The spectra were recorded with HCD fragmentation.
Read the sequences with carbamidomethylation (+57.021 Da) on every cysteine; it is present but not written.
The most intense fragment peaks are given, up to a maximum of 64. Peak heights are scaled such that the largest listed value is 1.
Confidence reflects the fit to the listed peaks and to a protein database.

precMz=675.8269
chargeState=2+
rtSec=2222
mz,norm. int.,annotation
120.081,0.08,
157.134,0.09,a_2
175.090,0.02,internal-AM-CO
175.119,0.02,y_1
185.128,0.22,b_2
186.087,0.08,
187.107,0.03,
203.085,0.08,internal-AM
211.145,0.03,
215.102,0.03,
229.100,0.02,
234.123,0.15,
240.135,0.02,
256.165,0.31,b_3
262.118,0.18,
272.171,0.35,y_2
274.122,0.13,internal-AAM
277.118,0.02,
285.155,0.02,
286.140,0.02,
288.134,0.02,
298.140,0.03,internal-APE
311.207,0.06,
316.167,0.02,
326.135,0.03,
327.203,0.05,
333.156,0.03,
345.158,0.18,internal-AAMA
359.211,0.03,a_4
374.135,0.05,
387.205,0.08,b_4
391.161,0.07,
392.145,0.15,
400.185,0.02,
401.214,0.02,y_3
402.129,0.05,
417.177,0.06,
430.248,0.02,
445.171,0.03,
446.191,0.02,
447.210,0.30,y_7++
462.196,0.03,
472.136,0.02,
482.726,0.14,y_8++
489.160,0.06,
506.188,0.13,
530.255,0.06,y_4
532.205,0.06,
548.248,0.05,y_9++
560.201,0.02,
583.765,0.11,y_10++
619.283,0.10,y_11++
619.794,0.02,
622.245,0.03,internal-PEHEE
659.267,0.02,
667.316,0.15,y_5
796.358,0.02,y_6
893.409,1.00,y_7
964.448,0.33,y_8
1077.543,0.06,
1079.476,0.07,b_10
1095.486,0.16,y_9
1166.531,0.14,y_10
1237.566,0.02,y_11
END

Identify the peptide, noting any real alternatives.
IAAMAPEHEEPR, very strong, 99%

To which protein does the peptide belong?
Glucoside xylosyltransferase 1 (GXYLT1, Q4G148), residues 241 to 252.